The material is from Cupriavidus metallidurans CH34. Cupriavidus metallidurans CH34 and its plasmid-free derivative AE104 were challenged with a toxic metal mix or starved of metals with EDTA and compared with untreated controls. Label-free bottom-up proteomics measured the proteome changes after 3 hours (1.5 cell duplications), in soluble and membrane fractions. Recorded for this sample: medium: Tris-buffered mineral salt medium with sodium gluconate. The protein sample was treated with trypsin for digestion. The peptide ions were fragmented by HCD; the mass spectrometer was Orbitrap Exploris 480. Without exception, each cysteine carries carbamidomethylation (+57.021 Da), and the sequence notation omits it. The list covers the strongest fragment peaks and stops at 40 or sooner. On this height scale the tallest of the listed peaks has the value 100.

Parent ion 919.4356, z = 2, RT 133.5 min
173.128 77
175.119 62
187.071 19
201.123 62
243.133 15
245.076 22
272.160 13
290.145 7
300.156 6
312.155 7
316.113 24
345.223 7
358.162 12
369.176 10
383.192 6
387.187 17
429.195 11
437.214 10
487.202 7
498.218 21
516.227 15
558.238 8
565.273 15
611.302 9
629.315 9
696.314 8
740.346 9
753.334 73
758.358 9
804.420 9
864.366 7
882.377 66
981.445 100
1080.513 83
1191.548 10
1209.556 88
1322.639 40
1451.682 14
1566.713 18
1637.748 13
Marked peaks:
175.119: y1
290.145: y2
437.214: y3
565.273: y4
696.314: y5
753.334: y6
882.377: y7
981.445: y8
1080.513: y9
1209.556: y10
1322.639: y11
1451.682: y12
1566.713: y13
1637.748: y14
201.123: b2
272.160: b3
387.187: b4
516.227: b5
629.315: b6
758.358: b7
864.366: y7-H2O
1191.548: y10-H2O
369.176: b4-H2O
498.218: b5-H2O
611.302: b6-H2O
740.346: b7-H2O
173.128: a2
187.071: internal AD
243.133: internal EL
245.076: internal DE
300.156: internal LAD
316.113: internal ADE
358.162: internal DEL
429.195: internal LADE
487.202: internal DELE
Candidate: SLADELEVVEGMQFDR (confident)
Mods: none; Molecular formula: C78H124N20O29S; Error: +0.1 ppm; Source protein: Chaperonin GroEL (groEL, Q1LQS4); Precursor neutral mass: 1836.857 Da; Order taken from the database: S1-L2